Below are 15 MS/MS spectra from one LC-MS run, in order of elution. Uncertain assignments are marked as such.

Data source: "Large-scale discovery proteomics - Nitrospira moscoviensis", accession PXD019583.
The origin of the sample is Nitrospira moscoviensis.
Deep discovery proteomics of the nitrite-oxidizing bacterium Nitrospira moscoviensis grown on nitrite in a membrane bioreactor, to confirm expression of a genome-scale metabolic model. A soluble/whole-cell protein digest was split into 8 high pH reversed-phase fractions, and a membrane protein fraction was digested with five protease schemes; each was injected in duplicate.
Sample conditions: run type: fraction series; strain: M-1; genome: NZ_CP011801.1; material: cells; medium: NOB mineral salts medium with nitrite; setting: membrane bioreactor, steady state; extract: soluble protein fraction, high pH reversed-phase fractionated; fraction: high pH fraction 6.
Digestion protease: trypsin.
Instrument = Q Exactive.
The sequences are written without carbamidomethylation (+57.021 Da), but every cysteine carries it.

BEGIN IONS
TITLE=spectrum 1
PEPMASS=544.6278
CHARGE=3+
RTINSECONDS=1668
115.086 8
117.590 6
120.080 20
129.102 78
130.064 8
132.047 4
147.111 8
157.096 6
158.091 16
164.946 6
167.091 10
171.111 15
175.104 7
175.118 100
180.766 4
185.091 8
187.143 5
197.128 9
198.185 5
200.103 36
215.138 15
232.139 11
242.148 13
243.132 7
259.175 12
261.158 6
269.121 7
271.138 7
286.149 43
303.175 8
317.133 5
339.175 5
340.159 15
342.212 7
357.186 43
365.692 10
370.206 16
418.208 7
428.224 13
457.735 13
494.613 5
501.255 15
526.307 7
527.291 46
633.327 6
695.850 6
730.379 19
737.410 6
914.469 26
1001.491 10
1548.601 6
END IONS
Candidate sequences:
  LKELFSPSPSKGEGR	high
Share of listed intensity explained: 41% | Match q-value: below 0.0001 | Protein's organism: Nitrospira moscoviensis | Precursor neutral mass: 1630.862 Da | Order taken from the database: L1-K2, E3-F5, P7-S8, S10-K11, G12-E13
Peak annotations:
- y1, 175.118
- y2, 232.139
- y4, 418.208
- y6, 633.327
- y7, 730.379
- y7^2, 365.692
- y9, 914.469
- y9^2, 457.735
- y10, 1001.491
- y10^2, 501.255
- y13^2, 695.850
- y1-17, 158.091
- y7-17^2, 357.186
- int(PSKG), 370.206
- immonium F, 120.080

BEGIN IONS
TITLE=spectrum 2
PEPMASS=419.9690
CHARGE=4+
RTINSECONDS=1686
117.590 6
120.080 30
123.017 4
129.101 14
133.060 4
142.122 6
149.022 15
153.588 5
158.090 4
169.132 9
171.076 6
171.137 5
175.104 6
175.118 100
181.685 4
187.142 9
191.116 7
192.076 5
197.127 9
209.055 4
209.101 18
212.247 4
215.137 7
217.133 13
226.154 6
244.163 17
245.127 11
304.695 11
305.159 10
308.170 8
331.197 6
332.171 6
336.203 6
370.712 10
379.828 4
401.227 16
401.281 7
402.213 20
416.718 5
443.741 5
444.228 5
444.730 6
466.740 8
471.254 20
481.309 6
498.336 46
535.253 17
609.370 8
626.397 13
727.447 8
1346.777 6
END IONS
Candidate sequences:
  AHVLIHCTPIGM[Oxidation]SPK	fairly high
Share of listed intensity explained: 20% | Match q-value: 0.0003 | Protein's organism: Nitrospira moscoviensis | Precursor neutral mass: 1675.847 Da | Order taken from the database: A1-H2, L4-H6, C7-T8, P9-I10, G11-M12, P14-K15
Peak annotations:
- y2, 244.163
- y3, 331.197
- y5, 535.253
- b2, 209.101
- b3, 308.170
- b6^2, 336.203
- b8^2, 466.740
- y1-18, 129.101
- y2-18, 226.154
- y5-64, 471.254

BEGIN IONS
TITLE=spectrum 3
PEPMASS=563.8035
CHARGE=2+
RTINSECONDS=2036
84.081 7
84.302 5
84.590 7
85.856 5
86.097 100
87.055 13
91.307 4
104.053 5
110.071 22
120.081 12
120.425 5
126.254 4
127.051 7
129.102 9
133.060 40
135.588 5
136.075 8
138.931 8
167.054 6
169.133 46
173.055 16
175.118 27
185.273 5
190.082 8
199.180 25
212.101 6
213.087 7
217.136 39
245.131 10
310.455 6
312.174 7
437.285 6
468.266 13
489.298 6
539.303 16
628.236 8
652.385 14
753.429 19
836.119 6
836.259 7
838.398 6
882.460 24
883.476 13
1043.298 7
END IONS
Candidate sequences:
  LMETLAGVHR	high
Share of listed intensity explained: 48% | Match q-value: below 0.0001 | Protein's organism: Nitrospira moscoviensis | Precursor neutral mass: 1125.592 Da | Order taken from the database: L1-M2, G7-V8
Peak annotations:
- y1, 175.118
- y2, 312.174
- y4, 468.266
- y5, 539.303
- y6, 652.385
- y7, 753.429
- y8, 882.460
- b2, 245.131
- a2, 217.136
- immonium L/I, 86.097
- immonium M, 104.053
- immonium H, 110.071

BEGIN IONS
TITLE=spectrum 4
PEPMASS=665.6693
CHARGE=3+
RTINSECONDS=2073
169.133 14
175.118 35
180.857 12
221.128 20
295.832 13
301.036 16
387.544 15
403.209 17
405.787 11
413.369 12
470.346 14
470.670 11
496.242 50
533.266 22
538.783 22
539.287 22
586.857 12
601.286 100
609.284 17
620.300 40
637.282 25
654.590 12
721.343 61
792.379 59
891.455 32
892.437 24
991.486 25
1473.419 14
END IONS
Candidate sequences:
  TFHNHPVTGIVATSSAAER	fairly high
Share of listed intensity explained: 53% | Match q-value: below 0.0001 | Protein's organism: Nitrospira moscoviensis | Precursor neutral mass: 1993.986 Da | Order taken from the database: T1-H5, P6-G9, S15-E18
Peak annotations:
- y1, 175.118
- y5, 533.266
- y6, 620.300
- y7, 721.343
- y8, 792.379
- y9, 891.455
- b5, 637.282
- b9, 991.486
- b9^2, 496.242
- a2, 221.128
- a5, 609.284

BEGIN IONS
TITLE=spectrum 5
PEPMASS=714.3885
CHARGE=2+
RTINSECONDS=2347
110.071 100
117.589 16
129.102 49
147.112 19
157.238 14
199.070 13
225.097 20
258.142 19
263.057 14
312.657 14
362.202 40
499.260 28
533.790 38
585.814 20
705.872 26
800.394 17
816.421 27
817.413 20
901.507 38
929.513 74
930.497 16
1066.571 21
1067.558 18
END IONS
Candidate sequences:
  RNEVLGFLHSQK	fairly high
Share of listed intensity explained: 65% | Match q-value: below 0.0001 | Protein's organism: Nitrospira moscoviensis | Precursor neutral mass: 1426.762 Da | Order taken from the database: R1-V4, L5-L8, S10-Q11
Peak annotations:
- y1, 147.112
- y3, 362.202
- b4, 499.260
- b8, 929.513
- b9, 1066.571
- b9^2, 533.790
- y1-18, 129.102
- y2-17, 258.142
- prec-17^2, 705.872
- int(HS), 225.097
- immonium H, 110.071

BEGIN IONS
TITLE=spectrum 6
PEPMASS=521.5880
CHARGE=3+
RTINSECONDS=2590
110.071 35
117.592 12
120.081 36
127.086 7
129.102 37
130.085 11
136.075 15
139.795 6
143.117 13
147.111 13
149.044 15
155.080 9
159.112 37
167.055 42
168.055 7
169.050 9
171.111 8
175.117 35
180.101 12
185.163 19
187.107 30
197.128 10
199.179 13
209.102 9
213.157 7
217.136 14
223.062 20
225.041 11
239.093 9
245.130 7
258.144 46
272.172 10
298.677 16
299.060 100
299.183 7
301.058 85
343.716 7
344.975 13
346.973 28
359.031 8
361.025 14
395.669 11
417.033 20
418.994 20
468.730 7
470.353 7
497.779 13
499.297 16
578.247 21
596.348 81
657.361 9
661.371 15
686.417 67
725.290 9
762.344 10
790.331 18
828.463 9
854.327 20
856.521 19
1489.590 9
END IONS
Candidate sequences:
  RFGCGM[Oxidation]EIPGGPLR	fairly high
Share of listed intensity explained: 21% | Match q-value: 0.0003 | Protein's organism: Nitrospira moscoviensis | Precursor neutral mass: 1561.742 Da | Order taken from the database: R1-G5, G10-L13
Peak annotations:
- y1, 175.117
- y5, 499.297
- y6, 596.348
- y6^2, 298.677
- b5, 578.247
- b6, 725.290
- b7, 854.327
- b7-64, 790.331
- immonium F, 120.081

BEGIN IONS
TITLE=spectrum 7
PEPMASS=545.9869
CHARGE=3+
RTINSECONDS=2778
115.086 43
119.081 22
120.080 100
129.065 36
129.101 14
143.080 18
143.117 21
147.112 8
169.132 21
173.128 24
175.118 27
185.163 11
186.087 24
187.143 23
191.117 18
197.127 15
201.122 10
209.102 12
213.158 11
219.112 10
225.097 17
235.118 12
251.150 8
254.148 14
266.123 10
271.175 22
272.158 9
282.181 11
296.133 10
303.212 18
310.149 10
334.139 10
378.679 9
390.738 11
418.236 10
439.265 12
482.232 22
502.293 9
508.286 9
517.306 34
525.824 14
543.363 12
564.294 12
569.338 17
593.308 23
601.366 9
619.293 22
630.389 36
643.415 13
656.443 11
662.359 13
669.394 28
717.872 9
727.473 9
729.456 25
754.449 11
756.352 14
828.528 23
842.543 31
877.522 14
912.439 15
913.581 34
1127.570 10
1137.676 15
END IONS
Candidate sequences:
  GAGLTVSHALVIVDRK	high
Share of listed intensity explained: 34% | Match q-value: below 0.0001 | Protein's organism: Nitrospira moscoviensis | Precursor neutral mass: 1634.939 Da | Order taken from the database: G1-A2, T5-V6
Peak annotations:
- y1, 147.112
- y2, 303.212
- y3, 418.236
- y4, 517.306
- y5, 630.389
- y6, 729.456
- y7, 842.543
- y8, 913.581
- y9^2, 525.824
- y10, 1137.676
- y10^2, 569.338
- y12^2, 669.394
- y14^2, 754.449
- b2, 129.065
- b3, 186.087
- y1-18, 129.101
- int(GLT-18), 254.148
- int(GLT), 272.158
- int(SHA), 296.133
Likely also present: AAFADLHQPVTLGVHHGSYR/4 at m/z 544.78, with b2 143.080, y1 175.118, y4 482.232, y5 619.293, y6 756.352, y8 912.439

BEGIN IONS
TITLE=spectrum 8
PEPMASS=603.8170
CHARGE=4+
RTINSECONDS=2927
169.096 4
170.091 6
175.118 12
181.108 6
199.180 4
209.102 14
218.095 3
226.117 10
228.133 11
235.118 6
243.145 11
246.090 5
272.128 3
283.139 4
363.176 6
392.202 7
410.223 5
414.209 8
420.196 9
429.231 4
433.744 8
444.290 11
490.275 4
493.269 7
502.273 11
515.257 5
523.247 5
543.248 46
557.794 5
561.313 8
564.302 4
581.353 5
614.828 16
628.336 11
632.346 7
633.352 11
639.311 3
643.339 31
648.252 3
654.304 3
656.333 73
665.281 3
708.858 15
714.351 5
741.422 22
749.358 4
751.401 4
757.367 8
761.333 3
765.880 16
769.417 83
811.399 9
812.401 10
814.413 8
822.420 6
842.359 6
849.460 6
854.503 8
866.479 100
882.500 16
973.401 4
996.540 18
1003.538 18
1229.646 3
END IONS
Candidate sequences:
  RQEELLLNMGPQHPSTHGVLR	high
Share of listed intensity explained: 80% | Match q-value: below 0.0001 | Protein's organism: Nitrospira moscoviensis | Precursor neutral mass: 2411.239 Da | Order taken from the database: R1-E3, P11-Q12, S15-T16, G18-L20
Peak annotations:
- y1, 175.118
- y4, 444.290
- y5, 581.353
- y8, 866.479
- y8^2, 433.744
- y9, 1003.538
- y9^2, 502.273
- y11^2, 614.828
- y11^3, 410.223
- y12^2, 643.339
- y12^3, 429.231
- y13^2, 708.858
- y14^2, 765.880
- b3, 414.209
- b4, 543.248
- b4^2, 272.128
- b5, 656.333
- b6, 769.417
- b7, 882.500
- b8, 996.540
- b14^2, 822.420
- y8-17, 849.460
- y9-18^2, 493.269
- y10-17^2, 557.794
- y14-17^2, 757.367
- b5-17, 639.311
- b6-18, 751.401
- a4, 515.257
- a5, 628.336
- a6, 741.422
- a7, 854.503
- int(NM-28), 218.095
- int(PQ), 226.117
- int(LN), 228.133
- int(HP), 235.118
- int(NM), 246.090
- int(GPQ), 283.139
- int(PQH), 363.176
- int(GPQH), 420.196

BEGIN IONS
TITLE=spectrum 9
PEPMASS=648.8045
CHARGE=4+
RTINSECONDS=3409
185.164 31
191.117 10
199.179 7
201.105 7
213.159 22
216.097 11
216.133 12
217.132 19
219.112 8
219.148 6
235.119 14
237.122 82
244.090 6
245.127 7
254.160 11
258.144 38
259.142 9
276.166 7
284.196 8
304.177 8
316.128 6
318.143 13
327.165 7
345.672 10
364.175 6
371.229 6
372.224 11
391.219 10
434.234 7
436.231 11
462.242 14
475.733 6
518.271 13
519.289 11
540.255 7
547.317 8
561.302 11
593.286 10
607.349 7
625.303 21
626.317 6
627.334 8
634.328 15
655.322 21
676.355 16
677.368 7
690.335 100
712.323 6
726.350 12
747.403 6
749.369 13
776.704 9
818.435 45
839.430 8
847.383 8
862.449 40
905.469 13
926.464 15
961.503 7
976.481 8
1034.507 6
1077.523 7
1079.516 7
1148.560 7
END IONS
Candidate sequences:
  TYPRHPFWEETNESKPMWTR	high
Share of listed intensity explained: 53% | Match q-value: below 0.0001 | Precursor neutral mass: 2591.189 Da | Order taken from the database: T1-Y2, P3-R4, P6-F7, W8-E10, T19-R20
Peak annotations:
- y2, 276.166
- y3, 462.242
- y4, 593.286
- y5, 690.335
- y5^2, 345.672
- y6, 818.435
- y7, 905.469
- y8, 1034.507
- y9, 1148.560
- y10^2, 625.303
- y13^2, 847.383
- y18^3, 776.704
- b4, 518.271
- b5, 655.322
- b5^3, 219.112
- y2-17, 259.142
- a2, 237.122
- a5, 627.334
- int(TN), 216.097
- int(SK), 216.133
- int(PF-28), 217.132
- int(HP), 235.119
- int(NE), 244.090
- int(PF), 245.127
- int(PR), 254.160
- int(WE), 316.128
- int(PRH), 391.219
Likely also present: FATNWELSTAR/2 at m/z 648.32, with y4 434.234, y5 547.317, y8 976.481, y9 1077.523

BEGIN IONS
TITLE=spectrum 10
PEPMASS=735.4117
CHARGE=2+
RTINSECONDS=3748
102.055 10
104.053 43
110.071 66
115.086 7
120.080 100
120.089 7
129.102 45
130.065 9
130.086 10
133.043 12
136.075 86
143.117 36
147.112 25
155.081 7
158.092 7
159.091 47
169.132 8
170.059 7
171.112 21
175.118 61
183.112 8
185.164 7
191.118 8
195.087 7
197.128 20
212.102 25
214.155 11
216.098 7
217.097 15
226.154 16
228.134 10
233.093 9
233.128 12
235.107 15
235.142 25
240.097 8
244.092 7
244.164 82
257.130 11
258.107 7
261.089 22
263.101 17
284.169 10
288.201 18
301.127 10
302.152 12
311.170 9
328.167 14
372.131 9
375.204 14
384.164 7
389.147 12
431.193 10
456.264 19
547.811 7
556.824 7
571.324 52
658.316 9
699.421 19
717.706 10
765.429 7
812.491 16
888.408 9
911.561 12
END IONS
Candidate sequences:
  GIMEQVIKPVMPK	high
Share of listed intensity explained: 38% | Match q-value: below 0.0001 | Protein's organism: Nitrospira moscoviensis | Precursor neutral mass: 1468.809 Da | Order taken from the database: G1-I2, P9-V10
Peak annotations:
- y1, 147.112
- y2, 244.164
- y3, 375.204
- y5, 571.324
- y6, 699.421
- y7, 812.491
- y8, 911.561
- b2, 171.112
- b3, 302.152
- b4, 431.193
- b6, 658.316
- y1-18, 129.102
- y1-17, 130.086
- y2-18, 226.154
- y4-18, 456.264
- a2, 143.117
- int(PVM), 328.167
- int(MEQ), 389.147
- immonium E, 102.055
- immonium M, 104.053

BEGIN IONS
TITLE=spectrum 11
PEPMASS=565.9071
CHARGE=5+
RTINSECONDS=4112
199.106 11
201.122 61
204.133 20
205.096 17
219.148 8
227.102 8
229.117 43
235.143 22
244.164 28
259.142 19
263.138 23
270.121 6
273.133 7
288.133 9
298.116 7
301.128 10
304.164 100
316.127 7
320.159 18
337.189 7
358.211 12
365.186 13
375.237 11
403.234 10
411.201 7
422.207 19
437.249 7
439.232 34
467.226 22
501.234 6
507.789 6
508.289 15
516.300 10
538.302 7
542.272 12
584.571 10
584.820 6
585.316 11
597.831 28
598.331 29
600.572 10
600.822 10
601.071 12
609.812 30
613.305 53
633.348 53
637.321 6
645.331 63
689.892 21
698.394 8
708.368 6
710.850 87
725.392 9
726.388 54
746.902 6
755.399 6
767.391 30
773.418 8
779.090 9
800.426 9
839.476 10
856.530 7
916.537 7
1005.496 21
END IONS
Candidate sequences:
  VEVVPEGHM[Oxidation]LLIHNIDRPGVIGMVGK	fairly high
Share of listed intensity explained: 13% | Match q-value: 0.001 | Protein's organism: Nitrospira moscoviensis | Precursor neutral mass: 2824.499 Da | Order taken from the database: V1-E2, P5-M9, H13-G19, V20-I21, G22-V24, G25-K26
Peak annotations:
- y2, 204.133
- y14^2, 746.902
- y17^2, 916.537
- y22^3, 800.426
- b2, 229.117
- b19^3, 708.368
- b21^3, 779.090
- a2, 201.122

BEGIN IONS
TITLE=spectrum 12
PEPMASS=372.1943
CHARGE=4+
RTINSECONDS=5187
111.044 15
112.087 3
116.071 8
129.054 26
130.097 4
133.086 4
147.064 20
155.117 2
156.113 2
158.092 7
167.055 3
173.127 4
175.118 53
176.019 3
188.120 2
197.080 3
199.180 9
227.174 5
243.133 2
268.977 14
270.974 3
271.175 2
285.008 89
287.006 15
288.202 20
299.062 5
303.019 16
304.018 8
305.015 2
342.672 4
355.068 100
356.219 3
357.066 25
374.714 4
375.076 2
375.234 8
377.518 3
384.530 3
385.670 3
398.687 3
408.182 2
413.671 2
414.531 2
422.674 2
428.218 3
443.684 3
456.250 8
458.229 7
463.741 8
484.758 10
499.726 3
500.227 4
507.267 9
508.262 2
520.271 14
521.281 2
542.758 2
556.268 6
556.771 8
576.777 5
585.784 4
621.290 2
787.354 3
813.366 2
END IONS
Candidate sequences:
  LLERCPEERQR	fairly high
Share of listed intensity explained: 16% | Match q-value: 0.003 | Protein's organism: Nitrospira moscoviensis | Precursor neutral mass: 1484.748 Da | Order taken from the database: R4-Q10
Peak annotations:
- y1, 175.118
- y8^3, 377.518
- y10^3, 458.229
- b2, 227.174
- b3, 356.219
- y1-17, 158.092
- y8-18^2, 556.771
- y9-18^2, 621.290
- a2, 199.180
- immonium R-17, 112.087

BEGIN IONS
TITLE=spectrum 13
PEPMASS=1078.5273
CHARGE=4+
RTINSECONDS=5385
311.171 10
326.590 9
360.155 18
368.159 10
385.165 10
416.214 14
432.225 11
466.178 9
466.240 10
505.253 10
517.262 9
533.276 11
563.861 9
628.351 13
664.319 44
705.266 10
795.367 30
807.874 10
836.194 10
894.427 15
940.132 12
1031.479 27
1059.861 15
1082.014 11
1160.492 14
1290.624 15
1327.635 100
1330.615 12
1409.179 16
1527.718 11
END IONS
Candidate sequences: not identified
Precursor neutral mass: 4310.080 Da

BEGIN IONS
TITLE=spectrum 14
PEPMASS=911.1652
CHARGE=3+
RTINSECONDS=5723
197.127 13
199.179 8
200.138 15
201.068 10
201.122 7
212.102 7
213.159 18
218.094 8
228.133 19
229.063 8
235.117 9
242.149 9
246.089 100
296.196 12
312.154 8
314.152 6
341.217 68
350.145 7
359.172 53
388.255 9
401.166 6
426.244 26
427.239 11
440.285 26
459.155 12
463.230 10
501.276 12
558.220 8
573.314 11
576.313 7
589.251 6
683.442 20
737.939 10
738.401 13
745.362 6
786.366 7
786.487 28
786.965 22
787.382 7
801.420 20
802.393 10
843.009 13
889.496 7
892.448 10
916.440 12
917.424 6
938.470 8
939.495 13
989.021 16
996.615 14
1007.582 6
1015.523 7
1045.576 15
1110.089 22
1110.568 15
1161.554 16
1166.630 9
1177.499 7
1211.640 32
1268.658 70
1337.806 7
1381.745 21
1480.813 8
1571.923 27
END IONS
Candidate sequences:
  MNLLDMETVLPHDLINAKPVVAAVK	fairly high
Share of listed intensity explained: 37% | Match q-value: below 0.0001 | Protein's organism: Nitrospira moscoviensis | Precursor neutral mass: 2730.474 Da | Order taken from the database: M1-N2, L4-M6, E7-V9, D13-I15, N16-K18, P19-V21, A22-K25
Peak annotations:
- y4, 388.255
- y7, 683.442
- y10, 996.615
- y13, 1337.806
- y14^2, 737.939
- y15, 1571.923
- y16^2, 843.009
- y19^2, 1007.582
- b2, 246.089
- b3, 359.172
- b2-17, 229.063
- a2, 218.094
- int(VAA), 242.149
- int(PVV), 296.196
- int(NLL), 341.217
- int(PHD), 350.145
- int(LPHD), 463.230
- int(PHDLI), 576.313

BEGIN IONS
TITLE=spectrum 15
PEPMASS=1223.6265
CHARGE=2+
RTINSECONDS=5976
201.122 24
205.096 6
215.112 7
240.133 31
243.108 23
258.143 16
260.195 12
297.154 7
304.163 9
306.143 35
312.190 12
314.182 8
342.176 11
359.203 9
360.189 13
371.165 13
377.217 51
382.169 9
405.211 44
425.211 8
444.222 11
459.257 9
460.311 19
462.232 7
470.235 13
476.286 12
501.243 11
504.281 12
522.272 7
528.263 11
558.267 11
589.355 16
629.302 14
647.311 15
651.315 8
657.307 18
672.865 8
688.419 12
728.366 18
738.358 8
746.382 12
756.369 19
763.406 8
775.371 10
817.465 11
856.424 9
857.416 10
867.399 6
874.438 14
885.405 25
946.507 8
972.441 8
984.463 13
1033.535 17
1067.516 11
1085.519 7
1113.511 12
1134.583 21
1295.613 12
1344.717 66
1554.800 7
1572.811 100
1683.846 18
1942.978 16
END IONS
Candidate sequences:
  VTGFVGGGAQPMPLTSEEVESLLK	high
Share of listed intensity explained: 69% | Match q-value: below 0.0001 | Protein's organism: Nitrospira moscoviensis | Precursor neutral mass: 2445.238 Da | Order taken from the database: V1-T2, G6-A9, P11-M12, P13-L14, S21-L22, L23-K24
Peak annotations:
- y2, 260.195
- y4, 460.311
- y5, 589.355
- y6, 688.419
- y7, 817.465
- y8, 946.507
- y9, 1033.535
- y10, 1134.583
- y12, 1344.717
- y12^2, 672.865
- y14, 1572.811
- y19, 1942.978
- b2, 201.122
- b3, 258.143
- b4, 405.211
- b5, 504.281
- b9, 746.382
- b10, 874.438
- y14-18, 1554.800
- y15-17, 1683.846
- b3-18, 240.133
- b9-18, 728.366
- b10-18, 856.424
- b10-17, 857.416
- a4, 377.217
- a5, 476.286
- int(GF), 205.096
- int(GGGA), 243.108
- int(AQP), 297.154
- int(GFV), 304.163
- int(TGF), 306.143
- int(PLT), 312.190
- int(PLTSE), 528.263
- int(PLTSEE), 657.307